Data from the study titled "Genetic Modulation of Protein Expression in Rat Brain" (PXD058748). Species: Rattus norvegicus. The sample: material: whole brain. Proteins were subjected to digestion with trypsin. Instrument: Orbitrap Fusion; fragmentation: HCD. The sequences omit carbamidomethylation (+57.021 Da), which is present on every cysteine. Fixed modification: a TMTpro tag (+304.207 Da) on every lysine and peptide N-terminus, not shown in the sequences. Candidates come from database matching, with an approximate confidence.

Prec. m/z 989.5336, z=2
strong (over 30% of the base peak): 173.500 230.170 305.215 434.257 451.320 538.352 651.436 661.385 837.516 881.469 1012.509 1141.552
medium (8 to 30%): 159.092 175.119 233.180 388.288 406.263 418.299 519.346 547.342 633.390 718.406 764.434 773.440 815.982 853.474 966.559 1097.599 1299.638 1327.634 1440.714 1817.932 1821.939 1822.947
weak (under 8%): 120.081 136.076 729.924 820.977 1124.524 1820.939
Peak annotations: y1 +K = 451.320 | y2 +S = 538.352 | y3 +I = 651.436 | y4 +W = 837.516 | y5 +E = 966.559 | y6 +M = 1097.599 | b1 +E = 434.257 | b2 +L = 547.342 | b3 +N = 661.385 | b4 +G = 718.406 | b5 +Y = 881.469 | b6 +M = 1012.509 | b7 +E = 1141.552 | b8 +W = 1327.634 | b9 +I = 1440.714 | b7-NH3 = 1124.524 | a1 = 406.263 | a2 = 519.346 | a3 = 633.390 | a5 = 853.474 | a8 = 1299.638 | Imm-Y = 136.076 | Imm-W = 159.092 | whole tag = 305.215
Peptide: ELNGYMEWISK (confidence 0.99)
PTMs: only the fixed ones; Monoisotopic mass: 1977.0527 Da; Precursor mass error: -0.0 ppm; Share of listed intensity explained: 74%; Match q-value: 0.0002; Protein: Voltage-dependent P/Q-type calcium channel subunit alpha-1A (Cacna1a, P54282); Residues the ladder does not order: none